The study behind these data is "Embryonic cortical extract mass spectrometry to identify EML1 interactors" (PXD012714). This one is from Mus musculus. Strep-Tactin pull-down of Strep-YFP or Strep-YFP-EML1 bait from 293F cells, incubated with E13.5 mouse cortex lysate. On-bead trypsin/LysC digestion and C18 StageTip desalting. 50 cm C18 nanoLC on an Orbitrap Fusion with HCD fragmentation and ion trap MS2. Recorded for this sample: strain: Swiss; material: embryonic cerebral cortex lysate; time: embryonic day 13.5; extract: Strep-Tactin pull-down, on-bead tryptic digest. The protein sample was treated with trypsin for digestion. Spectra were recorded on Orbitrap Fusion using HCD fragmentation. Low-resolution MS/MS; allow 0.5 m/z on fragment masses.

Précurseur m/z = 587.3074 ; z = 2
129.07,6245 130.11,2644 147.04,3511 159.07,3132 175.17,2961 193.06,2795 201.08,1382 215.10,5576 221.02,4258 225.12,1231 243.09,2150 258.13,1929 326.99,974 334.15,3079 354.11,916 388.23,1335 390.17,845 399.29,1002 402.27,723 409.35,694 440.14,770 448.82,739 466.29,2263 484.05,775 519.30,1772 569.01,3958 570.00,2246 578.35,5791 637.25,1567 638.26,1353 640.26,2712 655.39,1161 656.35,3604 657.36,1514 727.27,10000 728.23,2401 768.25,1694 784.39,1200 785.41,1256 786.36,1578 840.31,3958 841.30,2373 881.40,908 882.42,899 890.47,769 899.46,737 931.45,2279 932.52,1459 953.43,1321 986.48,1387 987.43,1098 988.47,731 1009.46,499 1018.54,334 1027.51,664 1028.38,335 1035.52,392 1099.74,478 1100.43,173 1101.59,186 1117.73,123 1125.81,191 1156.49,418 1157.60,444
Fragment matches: {"y1": 147.04, "y3": 388.23, "y4": 519.30, "y5": 656.35, "y6": 784.39, "y7": 931.45, "y7++": 466.29, "b2": 243.09, "b3": 390.17, "b5": 655.39, "b6": 786.36, "b7": 899.46, "y1-H2O": 129.07, "y2-NH3": 258.13, "b2-H2O": 225.12, "b5-H2O": 637.25, "b6-H2O": 768.25, "b7-H2O": 881.40, "b8-H2O": 1009.46, "a2": 215.10, "precursor-H2O++": 578.35, "y5 isotope": 657.36, "y7 isotope": 932.52}
Best candidate: ELFQHMLQK
How sure: 99%
Modified residues: none; Elemental formula: C53H84N14O14S; Error: -0.8 ppm; Protein match: Alpha-tubulin N-acetyltransferase 1 (Atat1, Q8K341); Neutral mass: 1172.600 Da